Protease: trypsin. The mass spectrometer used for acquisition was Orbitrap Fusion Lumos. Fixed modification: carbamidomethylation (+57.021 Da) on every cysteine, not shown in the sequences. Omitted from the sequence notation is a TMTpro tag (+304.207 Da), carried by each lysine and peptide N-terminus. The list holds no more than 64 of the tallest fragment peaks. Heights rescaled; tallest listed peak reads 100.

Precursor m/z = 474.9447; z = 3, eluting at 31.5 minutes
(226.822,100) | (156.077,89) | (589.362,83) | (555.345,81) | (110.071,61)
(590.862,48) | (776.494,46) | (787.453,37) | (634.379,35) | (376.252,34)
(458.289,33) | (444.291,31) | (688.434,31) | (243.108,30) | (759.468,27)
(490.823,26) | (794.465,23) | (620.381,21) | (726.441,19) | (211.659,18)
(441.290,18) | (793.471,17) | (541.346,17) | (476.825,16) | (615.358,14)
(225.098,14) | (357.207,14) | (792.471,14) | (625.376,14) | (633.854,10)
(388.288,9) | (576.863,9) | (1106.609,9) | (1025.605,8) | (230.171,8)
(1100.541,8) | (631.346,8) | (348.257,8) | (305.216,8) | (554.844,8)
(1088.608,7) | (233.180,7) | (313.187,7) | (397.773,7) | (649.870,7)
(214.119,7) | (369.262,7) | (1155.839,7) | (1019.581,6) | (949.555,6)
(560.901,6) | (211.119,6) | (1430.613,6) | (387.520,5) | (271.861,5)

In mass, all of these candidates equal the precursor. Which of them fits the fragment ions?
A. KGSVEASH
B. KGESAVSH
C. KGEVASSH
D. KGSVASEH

Option A.

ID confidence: 0.99
Annotation: 110.071 = imm(H), 156.077 = y1, 225.098 = y2-H2O, 243.108 = y2, 305.216 = cleaved tag, 369.262 = b1^2+, 397.773 = b2^2+, 441.290 = b3^2+, 490.823 = b4^2+, 555.345 = b5^2+, 590.862 = b6^2+, 625.376 = b7-H2O^2+, 634.379 = b7^2+